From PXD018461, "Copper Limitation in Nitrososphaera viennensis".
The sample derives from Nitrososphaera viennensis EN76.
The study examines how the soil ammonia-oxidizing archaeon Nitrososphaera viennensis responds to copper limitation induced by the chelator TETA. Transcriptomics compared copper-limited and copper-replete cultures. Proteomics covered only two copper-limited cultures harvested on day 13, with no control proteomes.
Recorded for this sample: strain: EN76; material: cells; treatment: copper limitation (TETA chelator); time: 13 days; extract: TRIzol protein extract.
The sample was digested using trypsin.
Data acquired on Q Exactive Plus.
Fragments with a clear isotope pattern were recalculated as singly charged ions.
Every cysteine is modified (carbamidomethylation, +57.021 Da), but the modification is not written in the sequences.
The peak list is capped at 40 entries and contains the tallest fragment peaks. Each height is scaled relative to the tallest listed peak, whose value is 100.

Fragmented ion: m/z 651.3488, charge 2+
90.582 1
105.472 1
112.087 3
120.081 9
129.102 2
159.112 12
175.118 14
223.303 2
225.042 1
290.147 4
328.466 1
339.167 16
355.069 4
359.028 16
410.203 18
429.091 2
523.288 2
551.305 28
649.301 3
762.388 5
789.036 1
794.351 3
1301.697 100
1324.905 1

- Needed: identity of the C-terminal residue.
  R, that is, arginine.

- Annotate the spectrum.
  175.118 (y_1 +R), 551.305 (y_4 +GYR), 339.167 (b_3 +(pyro)-QLN), 410.203 (b_4 +A), 523.288 (b_5 +L), 649.301 (y_5-NH3), 762.388 (y_6-NH3), 1301.697 (precursor), 112.087 (Imm-R-NH3)

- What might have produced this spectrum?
  1. (pyro)-QLNALLDGYRR, probability 99%